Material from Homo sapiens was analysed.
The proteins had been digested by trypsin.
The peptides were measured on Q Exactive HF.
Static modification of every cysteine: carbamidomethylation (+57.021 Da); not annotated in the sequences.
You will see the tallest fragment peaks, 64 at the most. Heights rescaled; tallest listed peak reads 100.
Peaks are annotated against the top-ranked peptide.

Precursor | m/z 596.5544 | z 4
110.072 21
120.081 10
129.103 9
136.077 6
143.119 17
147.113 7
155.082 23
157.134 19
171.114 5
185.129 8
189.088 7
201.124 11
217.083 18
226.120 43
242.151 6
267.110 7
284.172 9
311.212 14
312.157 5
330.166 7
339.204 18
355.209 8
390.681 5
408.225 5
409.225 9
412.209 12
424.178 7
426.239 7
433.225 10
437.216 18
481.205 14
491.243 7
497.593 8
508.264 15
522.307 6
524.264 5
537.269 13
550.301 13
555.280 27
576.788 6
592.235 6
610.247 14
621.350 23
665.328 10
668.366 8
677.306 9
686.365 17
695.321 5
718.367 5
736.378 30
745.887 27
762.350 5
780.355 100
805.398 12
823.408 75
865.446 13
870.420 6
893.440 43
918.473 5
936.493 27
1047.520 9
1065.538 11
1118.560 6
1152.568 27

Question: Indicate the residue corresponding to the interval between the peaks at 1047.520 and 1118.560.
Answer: A residue mass of 71.037, that of alanine (A), matches the observed gap of 71.040.

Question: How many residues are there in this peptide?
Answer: A total of 22 residues.

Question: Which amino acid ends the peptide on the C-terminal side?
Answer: Lysine, K.

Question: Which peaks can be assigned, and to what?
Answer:
147.113 → y1 +K
284.172 → y2 +H
355.209 → y3 +A
508.264 → y4 +H[Oxidation]
621.350 → y5 +L
736.378 → y6 +D
823.408 → y7 +S
412.209 → y7^2+
936.493 → y8 +L
1065.538 → y9 +E
1152.568 → y10 +S
576.788 → y10^2+
745.887 → y14^2+
497.593 → y14^3+
171.114 → b2 +AV
437.216 → b4 +EH
550.301 → b5 +L
665.328 → b6 +D
780.355 → b7 +D
390.681 → b7^2+
893.440 → b8 +L
1047.520 → b10 +PG
524.264 → b10^2+
1118.560 → b11 +A
129.103 → y1-18
491.243 → y4-17
718.367 → y6-18
805.398 → y7-18
762.350 → b7-18
143.119 → a2
409.225 → a4
522.307 → a5
865.446 → a8
155.082 → PG internal
157.134 → AL-28 internal
185.129 → AL internal
189.088 → SE-28 internal
201.124 → LS internal
217.083 → SE internal
226.120 → PGA internal
242.151 → GAL internal
267.110 → EH internal
312.157 → LSE-18 internal
330.166 → LSE internal
339.204 → LPGA internal
426.239 → PGALS internal
481.205 → HLDD internal
555.280 → PGALSE internal
110.072 → imm. H

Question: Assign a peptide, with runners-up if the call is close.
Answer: AVEHLDDLPGALSELSDLH[Oxidation]AHK
Confidence: 90%
Runners-up: n/a

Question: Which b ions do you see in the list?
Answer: b2, b4, b5, b6, b7, b8, b10 and b11.

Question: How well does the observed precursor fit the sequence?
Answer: The error is +2.9 ppm relative to the theoretical m/z of 596.5527.

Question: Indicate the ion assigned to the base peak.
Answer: The peak at m/z 780.355 is assigned to b7, which represents the first 7 residues (AVEHLDD), charge 1+.

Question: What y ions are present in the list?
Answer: y1, y2, y3, y4, y5, y6, y7, y8, y9, y10 and y14.